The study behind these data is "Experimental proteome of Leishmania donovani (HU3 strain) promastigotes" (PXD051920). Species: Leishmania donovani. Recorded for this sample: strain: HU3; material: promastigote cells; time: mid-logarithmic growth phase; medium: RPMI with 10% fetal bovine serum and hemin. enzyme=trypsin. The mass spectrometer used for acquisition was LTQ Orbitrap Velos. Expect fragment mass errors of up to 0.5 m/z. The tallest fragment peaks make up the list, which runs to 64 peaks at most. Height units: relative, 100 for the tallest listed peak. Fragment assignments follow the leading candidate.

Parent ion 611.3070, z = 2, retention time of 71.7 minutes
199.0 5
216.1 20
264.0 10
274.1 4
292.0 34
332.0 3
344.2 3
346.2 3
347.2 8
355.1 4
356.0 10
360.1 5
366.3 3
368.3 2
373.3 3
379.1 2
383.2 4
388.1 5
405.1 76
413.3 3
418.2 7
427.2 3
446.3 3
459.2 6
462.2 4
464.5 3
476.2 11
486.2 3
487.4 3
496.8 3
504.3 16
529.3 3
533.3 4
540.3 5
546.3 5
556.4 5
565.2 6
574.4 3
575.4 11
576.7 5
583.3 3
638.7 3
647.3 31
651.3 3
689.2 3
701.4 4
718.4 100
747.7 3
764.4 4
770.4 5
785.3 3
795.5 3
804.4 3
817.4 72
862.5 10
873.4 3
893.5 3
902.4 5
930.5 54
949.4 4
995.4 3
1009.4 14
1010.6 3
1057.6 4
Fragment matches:
ion	m/z
y3	347.2
y4	418.2
y5	533.3
y6	647.3
y7	718.4
y8	817.4
y9	930.5
b2	292.0
b3	405.1
b4	504.3
b5	575.4
b6	689.2
b7	804.4
b2-H2O	274.1
b4-H2O	486.2
a2	264.0
a4	476.2
Possible identities:
- C(+57.02)MLVANDATVK (99%)
Mods: carbamidomethylation on C1 | Elemental formula: C50H88N14O17S2 | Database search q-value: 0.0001